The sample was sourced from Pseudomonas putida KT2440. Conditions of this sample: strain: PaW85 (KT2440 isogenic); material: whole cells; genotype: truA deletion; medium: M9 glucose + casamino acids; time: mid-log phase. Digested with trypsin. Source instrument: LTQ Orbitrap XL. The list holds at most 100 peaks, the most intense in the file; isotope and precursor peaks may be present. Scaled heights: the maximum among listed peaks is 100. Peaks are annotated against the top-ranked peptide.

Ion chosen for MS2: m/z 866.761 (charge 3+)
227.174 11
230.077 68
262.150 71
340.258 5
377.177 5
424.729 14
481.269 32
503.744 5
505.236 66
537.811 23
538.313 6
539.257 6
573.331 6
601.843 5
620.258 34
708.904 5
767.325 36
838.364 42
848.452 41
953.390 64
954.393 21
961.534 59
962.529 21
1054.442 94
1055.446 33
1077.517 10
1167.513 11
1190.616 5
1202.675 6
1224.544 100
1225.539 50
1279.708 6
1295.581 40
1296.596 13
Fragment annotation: internal IL 227.174, b2 230.077, y2 262.150, y3 377.177, y5 505.236, y6 620.258, y7 767.325, y8 838.364, y9 953.390, y9 iso1 954.393, y10 1054.442, y10 iso1 1055.446, b11 1077.517, y11 1167.513, y12 1224.544, y12 iso1 1225.539, y13 1295.581
Interpretation: DNPPPGVSLEAILAGLTDAFN[+0.9840]GADSR (prob. 99%)
Modified residues: deamidation on N21 | Calculated monoisotopic mass: 2597.2609 Da | Share of listed intensity explained: 75% | Cleavages seen: 13 of 25 | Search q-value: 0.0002 | Protein: Peptidyl-prolyl cis-trans isomerase (fklB-I, Q88Q14) | Residues: 27-52 | Organism: Pseudomonas putida | Stretches of unproven order: D1-N2, P3-A11, G22-A23, S25-R26